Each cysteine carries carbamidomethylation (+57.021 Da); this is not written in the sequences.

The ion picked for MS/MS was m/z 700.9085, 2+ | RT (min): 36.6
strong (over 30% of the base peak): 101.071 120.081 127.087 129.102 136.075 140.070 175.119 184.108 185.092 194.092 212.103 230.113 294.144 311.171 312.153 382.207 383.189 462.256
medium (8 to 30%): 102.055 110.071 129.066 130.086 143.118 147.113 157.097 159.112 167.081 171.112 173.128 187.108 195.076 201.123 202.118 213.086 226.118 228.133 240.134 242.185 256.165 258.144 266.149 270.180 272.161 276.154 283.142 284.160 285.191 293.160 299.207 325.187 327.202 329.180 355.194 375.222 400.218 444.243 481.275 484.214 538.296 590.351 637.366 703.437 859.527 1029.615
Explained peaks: no assignments
Interpretation: unassigned
Precursor neutral mass: 1399.802 Da

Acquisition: Proteolysis: trypsin. Precursors were fragmented using HCD.